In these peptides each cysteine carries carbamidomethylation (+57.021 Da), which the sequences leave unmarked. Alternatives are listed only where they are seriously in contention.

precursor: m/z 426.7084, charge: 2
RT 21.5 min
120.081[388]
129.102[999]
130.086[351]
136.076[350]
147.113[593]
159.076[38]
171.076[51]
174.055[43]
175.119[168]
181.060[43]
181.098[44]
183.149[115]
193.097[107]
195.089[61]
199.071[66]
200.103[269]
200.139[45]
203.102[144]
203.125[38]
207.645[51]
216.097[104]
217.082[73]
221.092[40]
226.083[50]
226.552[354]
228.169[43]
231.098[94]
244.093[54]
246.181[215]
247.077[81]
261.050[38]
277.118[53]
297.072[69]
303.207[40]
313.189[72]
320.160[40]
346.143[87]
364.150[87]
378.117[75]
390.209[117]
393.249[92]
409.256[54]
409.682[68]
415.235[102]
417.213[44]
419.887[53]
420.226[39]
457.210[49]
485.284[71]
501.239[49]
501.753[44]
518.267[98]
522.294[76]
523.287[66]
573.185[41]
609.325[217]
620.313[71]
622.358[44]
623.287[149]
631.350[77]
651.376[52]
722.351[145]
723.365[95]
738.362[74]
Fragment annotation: y1 +K (147.113) | y2 +V (246.181) | y3 +F (393.249) | y4 +E (522.294) | y5 +S (609.325) | y6 +E (738.362) | b2 +NE (244.093) | y1-H2O (129.102) | y1-NH3 (130.086) | y2-H2O (228.169) | b2-H2O (226.083) | a2 (216.097) | int. SEF-H2O (346.143) | int. SEF (364.150) | immonium F (120.081)
Candidate: NESEFVK
Estimated probability: 0.99
Alternative assignments: none
Monoisotopic mass: 851.4025 Da
Matched intensity: 45%
Protein: Glycosyl transferase (Ferpe_1859, H9UEG6)
Residues: 250-256
Protein's organism: Fervidobacterium pennivorans

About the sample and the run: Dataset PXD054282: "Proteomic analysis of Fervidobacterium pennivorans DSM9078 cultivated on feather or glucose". Species sampled: Fervidobacterium pennivorans DSM 9078. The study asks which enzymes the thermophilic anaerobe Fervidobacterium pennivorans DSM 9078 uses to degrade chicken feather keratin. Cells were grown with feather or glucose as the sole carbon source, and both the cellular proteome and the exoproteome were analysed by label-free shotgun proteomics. Experimental condition: strain: DSM 9078; genome: CP003260. The peptides result from digestion with trypsin. The instrument was Orbitrap Exploris 480.